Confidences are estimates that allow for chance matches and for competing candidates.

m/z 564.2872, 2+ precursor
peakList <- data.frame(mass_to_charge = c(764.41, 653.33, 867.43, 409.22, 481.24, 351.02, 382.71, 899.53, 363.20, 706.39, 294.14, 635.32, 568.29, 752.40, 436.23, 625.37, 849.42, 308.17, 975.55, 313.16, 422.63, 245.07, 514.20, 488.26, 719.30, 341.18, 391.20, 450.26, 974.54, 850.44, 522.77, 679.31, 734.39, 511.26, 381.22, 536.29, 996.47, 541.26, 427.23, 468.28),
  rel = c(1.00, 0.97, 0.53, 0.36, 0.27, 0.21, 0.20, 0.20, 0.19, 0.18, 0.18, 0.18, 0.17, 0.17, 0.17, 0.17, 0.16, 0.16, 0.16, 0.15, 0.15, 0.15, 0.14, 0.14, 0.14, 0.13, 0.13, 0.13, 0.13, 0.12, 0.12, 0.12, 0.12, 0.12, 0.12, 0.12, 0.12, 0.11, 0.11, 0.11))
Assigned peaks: 308.17: b3 +LGH, 409.22: b4 +T, 653.33: b6 +PF, 752.40: b7 +V, 867.43: b8 +D, 996.47: b9 +E, 488.26: b5-H2O, 635.32: b6-H2O, 734.39: b7-H2O, 849.42: b8-H2O, 381.22: a4
Leading candidate: LGHTPFVDEL - very high
Modifications: none
Theoretical neutral mass: 1126.5659 Da
Precursor error: -5.3 ppm
Cleavages seen: 6 of 9
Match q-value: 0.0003
Precursor neutral mass: 1126.560 Da
Peptide ends: one end was not made by the enzyme
Order not fixed by the main ion series: L1-H3, P5-F6

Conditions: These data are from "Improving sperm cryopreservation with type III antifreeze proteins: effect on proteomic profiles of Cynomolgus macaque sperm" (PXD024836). The sample: organism: Macaca fascicularis; material: sperm. The peptides come from proteins digested with trypsin. The instrument was timsTOF Pro.